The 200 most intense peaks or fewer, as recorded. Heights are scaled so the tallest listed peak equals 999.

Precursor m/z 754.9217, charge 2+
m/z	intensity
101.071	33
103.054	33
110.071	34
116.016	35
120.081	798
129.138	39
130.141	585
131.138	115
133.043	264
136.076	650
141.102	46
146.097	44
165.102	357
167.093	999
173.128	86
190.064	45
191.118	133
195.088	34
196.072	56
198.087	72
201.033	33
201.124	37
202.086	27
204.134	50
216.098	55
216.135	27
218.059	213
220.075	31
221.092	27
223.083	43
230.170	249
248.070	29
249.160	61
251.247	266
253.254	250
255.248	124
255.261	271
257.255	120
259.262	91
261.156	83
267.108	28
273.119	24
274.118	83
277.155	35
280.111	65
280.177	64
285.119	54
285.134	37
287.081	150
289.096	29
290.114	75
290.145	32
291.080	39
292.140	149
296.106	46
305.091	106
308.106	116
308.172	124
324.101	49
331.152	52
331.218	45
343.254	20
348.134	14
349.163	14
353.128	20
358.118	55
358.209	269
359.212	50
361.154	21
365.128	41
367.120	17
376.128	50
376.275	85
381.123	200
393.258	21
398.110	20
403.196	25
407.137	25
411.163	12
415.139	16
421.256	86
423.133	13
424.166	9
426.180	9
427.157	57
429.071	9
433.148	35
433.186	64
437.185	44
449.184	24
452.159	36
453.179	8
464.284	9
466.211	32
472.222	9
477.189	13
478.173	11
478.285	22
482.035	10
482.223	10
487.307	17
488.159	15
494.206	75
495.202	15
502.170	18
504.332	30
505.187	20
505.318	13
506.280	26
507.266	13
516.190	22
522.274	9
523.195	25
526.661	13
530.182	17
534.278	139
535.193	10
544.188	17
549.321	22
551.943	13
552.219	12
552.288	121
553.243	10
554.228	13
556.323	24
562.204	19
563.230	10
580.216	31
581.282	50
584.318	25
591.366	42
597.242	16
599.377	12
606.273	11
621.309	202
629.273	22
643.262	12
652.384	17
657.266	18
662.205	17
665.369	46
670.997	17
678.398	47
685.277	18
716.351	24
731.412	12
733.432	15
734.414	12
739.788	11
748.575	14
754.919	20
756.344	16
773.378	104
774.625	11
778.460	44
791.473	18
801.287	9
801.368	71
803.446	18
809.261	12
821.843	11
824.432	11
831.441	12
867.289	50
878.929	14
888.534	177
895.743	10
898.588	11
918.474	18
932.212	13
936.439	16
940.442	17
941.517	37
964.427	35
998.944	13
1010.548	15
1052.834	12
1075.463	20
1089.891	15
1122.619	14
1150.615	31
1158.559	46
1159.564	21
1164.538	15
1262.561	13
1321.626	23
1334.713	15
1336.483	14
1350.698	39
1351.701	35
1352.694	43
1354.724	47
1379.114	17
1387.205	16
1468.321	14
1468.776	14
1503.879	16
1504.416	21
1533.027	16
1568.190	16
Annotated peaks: 376.275 [y1 +K[+229.1629]]; 504.332 [y2 +Q]; 591.366 [y3 +S]; 678.398 [y4 +S]; 888.534 [y6 +PL]; 506.280 [b2 +[+229.1629]-EF]; 621.309 [b3 +D]; 831.441 [b5 +PL]; 918.474 [b6 +S]; 487.307 [y2-NH3]; 331.218 [a1]; 478.285 [a2]; 803.446 [a5]; 754.919 [precursor++]; 101.071 [Q immonium]; 120.081 [F immonium]; 230.170 [cleaved tag]; 129.138 [reporter ion]; 130.141 [reporter ion]; 131.138 [reporter ion]
Assignment: [+229.1629]-EFDPLSSQK[+229.1629] - very likely
PTMs: a TMT 6/10/11-plex tag on the N-terminus and a TMT 6/10/11-plex tag on K9 | Elemental formula: C62[13C]8H111N13[15N]2O21 | Explained intensity: 21% | Backbone bonds with an ion: 6 of 8 | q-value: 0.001 | Source protein: Protein TFG (MGAL_10B091861, A0A8B6E2S6) | Position in protein: 250-258 | Protein's organism: Mytilus galloprovincialis | Observed mass: 1507.829 Da | Stretches of unproven order: E1-F2, P4-L5

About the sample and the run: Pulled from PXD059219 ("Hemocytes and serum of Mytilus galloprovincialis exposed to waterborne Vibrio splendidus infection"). The sample comes from Mytilus galloprovincialis. Conditions of this sample: run type: fraction series; material: hemocytes; tmt mix: 5 control and 5 Vibrio splendidus infected pools; fraction: high pH fraction 4. Proteins were cut into peptides with trypsin. Data acquired on LTQ Orbitrap Elite.